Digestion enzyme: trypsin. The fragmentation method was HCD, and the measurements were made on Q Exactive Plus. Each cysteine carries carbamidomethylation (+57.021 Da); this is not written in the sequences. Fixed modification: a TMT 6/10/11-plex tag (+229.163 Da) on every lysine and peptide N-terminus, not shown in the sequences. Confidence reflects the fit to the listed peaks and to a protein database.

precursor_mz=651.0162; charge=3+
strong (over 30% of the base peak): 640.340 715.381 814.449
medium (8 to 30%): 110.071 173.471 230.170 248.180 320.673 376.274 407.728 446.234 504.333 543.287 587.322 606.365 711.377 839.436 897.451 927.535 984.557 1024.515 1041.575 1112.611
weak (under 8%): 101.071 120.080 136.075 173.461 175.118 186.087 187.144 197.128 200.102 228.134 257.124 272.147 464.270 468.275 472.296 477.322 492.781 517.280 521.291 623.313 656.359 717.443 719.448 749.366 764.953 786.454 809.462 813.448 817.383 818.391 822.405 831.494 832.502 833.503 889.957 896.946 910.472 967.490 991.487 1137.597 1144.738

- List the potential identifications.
  * ELDQVLGGAQAPPPSSR (confident, 99%)

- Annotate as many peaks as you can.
  640.340 (y6), 814.449 (b5), 715.381 (b4), 711.377 (y7), 1024.515 (y11), 230.170 (intact tag), 927.535 (b6), 543.287 (y5), 587.322 (b3), 320.673 (y6^2), 839.436 (y8), 1112.611 (b9), 1041.575 (b8), 446.234 (y4), 984.557 (b7), 200.102 (int. AQ), 786.454 (a5), 175.118 (y1), 228.134 (int. QV), 272.147 (y5^2), 623.313 (y6-NH3), 967.490 (y10), 186.087 (int. GGA), 822.405 (y8-NH3), 1137.597 (y12), 257.124 (int. GAQ), 910.472 (y9), 101.071 (Q immonium), 472.296 (b2)

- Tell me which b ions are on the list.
  b2, b3, b4, b5, b6, b7, b8 and b9.

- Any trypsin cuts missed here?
  Count: 0.

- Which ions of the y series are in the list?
  y1, y4, y5, y6, y7, y8, y9, y10, y11 and y12.